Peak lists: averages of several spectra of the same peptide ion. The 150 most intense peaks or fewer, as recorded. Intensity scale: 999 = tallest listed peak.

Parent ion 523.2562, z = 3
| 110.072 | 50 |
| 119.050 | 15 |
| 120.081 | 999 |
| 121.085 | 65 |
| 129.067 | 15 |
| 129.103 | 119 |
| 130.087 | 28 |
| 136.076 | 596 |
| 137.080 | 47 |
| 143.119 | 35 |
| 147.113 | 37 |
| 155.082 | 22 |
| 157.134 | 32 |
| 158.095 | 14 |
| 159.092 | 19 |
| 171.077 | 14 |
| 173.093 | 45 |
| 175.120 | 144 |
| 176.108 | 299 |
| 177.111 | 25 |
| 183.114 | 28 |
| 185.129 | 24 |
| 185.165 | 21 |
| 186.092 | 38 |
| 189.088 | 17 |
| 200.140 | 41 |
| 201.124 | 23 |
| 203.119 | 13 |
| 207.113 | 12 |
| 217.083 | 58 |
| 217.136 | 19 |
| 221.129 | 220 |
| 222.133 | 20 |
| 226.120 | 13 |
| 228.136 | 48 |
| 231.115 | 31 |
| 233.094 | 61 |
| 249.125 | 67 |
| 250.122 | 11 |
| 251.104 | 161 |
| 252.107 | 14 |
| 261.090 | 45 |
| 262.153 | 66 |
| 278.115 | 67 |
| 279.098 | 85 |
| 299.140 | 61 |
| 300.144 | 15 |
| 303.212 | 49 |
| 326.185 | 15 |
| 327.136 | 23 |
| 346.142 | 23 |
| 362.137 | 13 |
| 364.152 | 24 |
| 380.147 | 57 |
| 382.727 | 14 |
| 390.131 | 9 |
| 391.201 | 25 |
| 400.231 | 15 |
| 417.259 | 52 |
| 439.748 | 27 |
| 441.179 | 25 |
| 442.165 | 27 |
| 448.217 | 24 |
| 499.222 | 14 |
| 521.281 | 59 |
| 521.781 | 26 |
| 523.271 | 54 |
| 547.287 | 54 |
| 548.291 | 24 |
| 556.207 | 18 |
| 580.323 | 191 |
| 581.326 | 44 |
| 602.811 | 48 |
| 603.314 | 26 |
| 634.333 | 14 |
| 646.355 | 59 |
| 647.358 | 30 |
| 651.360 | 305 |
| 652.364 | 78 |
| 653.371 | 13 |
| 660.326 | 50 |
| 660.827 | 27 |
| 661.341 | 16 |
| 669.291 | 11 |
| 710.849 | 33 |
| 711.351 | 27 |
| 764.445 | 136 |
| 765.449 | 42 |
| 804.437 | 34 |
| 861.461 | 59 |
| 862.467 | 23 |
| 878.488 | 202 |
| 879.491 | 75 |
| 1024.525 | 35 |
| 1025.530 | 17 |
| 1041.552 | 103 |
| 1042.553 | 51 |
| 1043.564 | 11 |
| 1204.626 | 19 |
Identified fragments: 175.120 y1, 303.212 y2, 417.259 y3, 580.323 y4, 651.360 y5, 326.185 y5++, 764.445 y6, 382.727 y6++, 878.488 y7, 439.748 y7++, 1041.552 y8, 521.281 y8++, 1204.626 y9, 602.811 y9++, 660.326 y10++, 710.849 y11++, 249.125 b2, 364.152 b3, 158.095 y1-NH3, 400.231 y3-NH3, 634.333 y5-NH3, 861.461 y7-NH3, 1024.525 y8-NH3, 231.115 b2-H2O, 346.142 b3-H2O, 221.129 a2, 157.134 int(LA-CO), 185.129 int(LA), 189.088 int(TD-CO), 200.140 int(NL-CO), 217.083 int(TD), 228.136 int(NL), 250.122 int(YN-CO), 251.104 int(DY-CO), 278.115 int(YN), 279.098 int(DY), 299.140 int(YY-CO), 327.136 int(YY), 362.137 int(TDY-H2O), 380.147 int(TDY), 391.201 int(YNL), 441.179 int(YYN), 442.165 int(DYY), 556.207 int(DYYN), 120.081 imm F, 136.076 imm Y, 121.085 imm F isotope, 137.080 imm Y isotope, 222.133 a2 isotope, 252.107 int(DY-CO) isotope, 300.144 int(YY-CO) isotope, 521.781 y8++ isotope, 581.326 y4 isotope, 603.314 y9++ isotope, 652.364 y5 isotope, 653.371 y5 2nd isotope, 660.827 y10++ isotope, 711.351 y11++ isotope, 765.449 y6 isotope, 862.467 y7-NH3 isotope, 879.491 y7 isotope, 1025.530 y8-NH3 isotope, 1042.553 y8 isotope, 1043.564 y8 2nd isotope
Assignment: FTDYYNLAYNKR
Match confidence: 99%
Intensity explained: 78%; Backbone bonds with an ion: 11 of 11; Organism: Escherichia coli

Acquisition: Sampled organism(s): Escherichia coli. Fragmentation technique: HCD.